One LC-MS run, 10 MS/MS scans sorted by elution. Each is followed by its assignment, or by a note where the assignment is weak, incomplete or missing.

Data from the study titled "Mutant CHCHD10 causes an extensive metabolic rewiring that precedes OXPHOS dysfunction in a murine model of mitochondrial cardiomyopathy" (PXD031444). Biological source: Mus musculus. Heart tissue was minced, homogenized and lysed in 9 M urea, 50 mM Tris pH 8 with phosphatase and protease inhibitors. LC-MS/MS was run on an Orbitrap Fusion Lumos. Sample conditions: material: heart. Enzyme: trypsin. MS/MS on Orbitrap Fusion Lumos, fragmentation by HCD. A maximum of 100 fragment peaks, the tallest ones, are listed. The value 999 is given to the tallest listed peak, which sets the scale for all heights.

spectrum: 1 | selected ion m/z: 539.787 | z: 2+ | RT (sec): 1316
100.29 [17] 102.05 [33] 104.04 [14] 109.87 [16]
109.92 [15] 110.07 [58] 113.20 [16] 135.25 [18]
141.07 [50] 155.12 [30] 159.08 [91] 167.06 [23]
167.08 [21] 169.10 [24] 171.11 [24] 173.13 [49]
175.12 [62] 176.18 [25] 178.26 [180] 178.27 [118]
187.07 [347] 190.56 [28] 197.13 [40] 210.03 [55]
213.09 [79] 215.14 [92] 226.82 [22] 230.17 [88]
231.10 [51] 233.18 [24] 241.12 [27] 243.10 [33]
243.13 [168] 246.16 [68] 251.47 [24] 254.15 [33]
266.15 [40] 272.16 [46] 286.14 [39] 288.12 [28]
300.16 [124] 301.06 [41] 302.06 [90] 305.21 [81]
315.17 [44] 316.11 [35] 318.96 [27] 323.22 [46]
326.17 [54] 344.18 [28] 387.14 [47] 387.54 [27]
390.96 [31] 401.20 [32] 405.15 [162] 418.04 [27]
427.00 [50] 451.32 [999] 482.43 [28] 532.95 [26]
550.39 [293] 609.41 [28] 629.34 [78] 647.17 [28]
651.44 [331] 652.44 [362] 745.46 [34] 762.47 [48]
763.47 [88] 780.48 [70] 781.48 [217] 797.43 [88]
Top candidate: none found
Measured neutral mass: 1077.559 Da

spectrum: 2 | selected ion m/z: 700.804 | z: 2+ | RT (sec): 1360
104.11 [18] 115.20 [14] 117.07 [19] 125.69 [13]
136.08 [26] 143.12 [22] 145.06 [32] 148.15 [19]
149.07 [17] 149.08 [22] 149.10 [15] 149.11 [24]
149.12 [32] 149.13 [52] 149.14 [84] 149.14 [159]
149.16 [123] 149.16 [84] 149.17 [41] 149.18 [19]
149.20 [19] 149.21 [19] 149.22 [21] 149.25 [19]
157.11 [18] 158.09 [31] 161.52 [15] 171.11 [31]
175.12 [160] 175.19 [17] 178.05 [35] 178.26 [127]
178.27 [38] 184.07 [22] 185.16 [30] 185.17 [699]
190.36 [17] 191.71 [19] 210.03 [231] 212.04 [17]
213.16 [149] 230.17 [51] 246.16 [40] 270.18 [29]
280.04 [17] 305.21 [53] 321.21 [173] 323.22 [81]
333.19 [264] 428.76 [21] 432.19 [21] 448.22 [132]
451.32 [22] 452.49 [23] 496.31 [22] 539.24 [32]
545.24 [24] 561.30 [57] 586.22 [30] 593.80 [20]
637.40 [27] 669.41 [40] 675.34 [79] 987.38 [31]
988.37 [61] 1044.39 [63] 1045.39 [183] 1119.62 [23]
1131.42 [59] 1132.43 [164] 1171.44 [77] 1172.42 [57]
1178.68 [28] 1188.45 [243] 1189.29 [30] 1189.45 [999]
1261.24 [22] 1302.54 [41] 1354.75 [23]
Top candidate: no confident match
Measured neutral mass: 1399.593 Da

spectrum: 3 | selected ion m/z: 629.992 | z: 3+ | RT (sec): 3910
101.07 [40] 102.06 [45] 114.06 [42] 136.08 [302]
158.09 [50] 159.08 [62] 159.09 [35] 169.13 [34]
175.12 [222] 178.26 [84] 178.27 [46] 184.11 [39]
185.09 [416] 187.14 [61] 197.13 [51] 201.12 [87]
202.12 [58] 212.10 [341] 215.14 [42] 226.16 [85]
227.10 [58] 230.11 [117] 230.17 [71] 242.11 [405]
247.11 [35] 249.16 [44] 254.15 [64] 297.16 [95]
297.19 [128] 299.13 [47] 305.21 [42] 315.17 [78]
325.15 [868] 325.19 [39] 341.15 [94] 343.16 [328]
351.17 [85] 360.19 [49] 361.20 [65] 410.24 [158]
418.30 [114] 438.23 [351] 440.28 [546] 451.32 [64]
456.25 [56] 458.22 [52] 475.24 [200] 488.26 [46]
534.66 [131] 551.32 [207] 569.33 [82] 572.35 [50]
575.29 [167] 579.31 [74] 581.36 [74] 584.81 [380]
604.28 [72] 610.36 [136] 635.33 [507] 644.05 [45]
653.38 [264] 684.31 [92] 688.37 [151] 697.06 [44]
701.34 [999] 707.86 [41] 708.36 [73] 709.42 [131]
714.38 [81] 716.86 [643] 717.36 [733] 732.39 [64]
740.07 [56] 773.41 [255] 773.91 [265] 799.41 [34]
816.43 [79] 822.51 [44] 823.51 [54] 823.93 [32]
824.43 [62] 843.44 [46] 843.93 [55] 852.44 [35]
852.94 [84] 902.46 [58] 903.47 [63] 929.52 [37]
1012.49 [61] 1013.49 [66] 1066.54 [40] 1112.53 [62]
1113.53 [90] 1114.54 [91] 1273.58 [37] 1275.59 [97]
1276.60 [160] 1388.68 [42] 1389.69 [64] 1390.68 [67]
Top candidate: unidentified
Measured neutral mass: 1886.954 Da

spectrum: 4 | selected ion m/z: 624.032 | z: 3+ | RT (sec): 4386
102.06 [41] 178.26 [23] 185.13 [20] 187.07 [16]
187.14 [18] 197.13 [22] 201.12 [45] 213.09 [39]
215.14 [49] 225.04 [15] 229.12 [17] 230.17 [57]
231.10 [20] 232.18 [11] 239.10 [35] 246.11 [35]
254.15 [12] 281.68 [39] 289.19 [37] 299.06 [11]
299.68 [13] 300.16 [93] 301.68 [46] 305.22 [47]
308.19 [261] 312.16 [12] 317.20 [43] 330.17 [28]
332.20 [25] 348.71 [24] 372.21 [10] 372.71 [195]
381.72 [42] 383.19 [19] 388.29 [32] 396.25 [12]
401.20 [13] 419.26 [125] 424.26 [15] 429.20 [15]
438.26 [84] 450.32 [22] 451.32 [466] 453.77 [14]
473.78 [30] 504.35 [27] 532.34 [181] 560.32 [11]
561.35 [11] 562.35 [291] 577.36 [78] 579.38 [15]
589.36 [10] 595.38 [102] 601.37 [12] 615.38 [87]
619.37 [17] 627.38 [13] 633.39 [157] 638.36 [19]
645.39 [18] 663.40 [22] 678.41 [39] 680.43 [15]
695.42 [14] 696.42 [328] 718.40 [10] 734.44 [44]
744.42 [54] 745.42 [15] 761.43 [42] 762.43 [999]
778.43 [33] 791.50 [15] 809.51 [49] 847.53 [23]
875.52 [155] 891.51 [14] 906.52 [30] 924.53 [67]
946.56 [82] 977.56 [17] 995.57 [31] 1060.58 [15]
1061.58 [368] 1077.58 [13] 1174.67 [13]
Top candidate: [TMTpro]-VSAAELPFYHK[TMTpro] (medium)
Measured neutral mass: 1869.074 Da
Fragment annotation: imm. E = 102.06; whole tag = 305.22; y1+ = 451.32; b3+ = 562.35; b4-H2O+ = 615.38; b4+ = 633.39; a5+ = 734.44; b5-H2O+ = 744.42; b5+ = 762.43; a6+ = 847.53; b6+ = 875.52; y5+ = 995.57

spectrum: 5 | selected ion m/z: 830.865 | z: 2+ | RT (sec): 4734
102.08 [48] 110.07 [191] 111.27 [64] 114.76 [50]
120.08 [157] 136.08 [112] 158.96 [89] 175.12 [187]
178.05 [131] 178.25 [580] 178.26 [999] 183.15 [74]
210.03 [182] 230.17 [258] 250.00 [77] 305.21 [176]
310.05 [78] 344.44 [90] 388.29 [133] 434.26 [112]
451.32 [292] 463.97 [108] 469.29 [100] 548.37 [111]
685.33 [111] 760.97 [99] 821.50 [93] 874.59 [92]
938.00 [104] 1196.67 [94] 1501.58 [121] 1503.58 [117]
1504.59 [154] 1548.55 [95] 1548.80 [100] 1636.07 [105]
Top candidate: unidentified
Measured neutral mass: 1659.715 Da

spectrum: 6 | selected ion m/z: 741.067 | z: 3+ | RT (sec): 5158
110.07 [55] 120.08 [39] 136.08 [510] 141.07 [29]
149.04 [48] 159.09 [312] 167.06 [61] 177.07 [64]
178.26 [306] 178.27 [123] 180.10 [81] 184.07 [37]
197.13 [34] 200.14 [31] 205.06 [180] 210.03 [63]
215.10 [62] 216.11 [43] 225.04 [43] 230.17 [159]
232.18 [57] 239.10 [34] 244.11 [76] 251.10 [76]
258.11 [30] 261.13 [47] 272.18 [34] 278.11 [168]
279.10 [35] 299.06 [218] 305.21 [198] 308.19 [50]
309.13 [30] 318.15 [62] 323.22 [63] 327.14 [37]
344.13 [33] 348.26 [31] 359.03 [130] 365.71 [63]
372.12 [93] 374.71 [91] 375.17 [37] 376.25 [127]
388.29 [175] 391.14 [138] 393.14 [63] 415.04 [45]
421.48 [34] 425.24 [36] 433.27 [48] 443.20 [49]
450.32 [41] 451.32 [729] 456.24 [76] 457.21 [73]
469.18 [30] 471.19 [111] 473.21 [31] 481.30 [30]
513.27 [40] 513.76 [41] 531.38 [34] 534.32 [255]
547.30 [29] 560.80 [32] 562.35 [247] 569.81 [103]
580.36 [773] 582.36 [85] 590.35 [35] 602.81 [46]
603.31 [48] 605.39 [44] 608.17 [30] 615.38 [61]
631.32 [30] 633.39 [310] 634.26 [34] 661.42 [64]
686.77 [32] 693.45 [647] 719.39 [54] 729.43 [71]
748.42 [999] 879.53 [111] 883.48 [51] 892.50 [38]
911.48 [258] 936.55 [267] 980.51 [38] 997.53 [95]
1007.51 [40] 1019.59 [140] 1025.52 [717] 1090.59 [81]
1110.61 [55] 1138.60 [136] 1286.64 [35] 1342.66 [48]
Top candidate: unassigned
Measured neutral mass: 2220.179 Da

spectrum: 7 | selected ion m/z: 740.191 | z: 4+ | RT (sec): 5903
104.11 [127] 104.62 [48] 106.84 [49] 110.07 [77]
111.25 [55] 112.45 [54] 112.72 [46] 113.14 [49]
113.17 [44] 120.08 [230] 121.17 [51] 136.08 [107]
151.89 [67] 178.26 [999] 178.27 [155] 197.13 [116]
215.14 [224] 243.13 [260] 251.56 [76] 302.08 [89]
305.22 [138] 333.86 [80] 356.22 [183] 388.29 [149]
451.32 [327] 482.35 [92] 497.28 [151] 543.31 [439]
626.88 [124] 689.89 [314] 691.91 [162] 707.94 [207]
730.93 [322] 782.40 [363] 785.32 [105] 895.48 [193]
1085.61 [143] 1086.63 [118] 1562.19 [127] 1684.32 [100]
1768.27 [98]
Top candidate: unidentified
Measured neutral mass: 2956.735 Da

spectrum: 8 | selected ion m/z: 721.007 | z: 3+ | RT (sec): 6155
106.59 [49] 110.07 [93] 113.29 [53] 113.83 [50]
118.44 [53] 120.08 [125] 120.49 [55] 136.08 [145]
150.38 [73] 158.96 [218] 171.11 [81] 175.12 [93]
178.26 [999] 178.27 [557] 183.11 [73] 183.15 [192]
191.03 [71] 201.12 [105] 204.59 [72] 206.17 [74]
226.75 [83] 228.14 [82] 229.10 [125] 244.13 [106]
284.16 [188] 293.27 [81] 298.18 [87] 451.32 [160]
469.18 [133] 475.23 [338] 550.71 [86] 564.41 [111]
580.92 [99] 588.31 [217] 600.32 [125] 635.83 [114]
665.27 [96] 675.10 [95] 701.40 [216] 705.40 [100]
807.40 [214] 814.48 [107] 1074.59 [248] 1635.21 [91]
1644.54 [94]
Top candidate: unidentified
Measured neutral mass: 2159.999 Da

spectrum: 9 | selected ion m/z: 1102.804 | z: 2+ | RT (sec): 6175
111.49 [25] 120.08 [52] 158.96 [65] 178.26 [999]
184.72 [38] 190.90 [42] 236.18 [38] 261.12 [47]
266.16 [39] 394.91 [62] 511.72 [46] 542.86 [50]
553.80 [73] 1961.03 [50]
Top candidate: none found
Measured neutral mass: 2203.593 Da

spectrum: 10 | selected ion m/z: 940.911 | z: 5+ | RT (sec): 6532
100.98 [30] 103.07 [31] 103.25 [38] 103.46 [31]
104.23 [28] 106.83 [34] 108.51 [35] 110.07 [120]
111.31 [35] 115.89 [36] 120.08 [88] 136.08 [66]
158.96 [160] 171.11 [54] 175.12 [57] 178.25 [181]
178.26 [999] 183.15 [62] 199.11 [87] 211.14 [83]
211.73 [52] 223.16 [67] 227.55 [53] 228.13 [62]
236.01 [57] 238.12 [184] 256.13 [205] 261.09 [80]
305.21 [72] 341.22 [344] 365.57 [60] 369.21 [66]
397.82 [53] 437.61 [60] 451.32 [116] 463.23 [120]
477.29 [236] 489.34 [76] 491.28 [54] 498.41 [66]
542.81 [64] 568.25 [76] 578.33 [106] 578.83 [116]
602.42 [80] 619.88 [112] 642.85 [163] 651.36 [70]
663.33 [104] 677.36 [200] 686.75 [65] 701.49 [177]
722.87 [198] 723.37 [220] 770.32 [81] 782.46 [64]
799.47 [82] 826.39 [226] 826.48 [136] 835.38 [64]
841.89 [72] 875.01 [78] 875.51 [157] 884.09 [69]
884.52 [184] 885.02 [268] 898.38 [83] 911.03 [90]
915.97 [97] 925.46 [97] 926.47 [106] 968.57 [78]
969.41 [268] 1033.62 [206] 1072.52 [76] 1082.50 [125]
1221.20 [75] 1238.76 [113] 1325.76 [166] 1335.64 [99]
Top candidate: not identified
Measured neutral mass: 4699.519 Da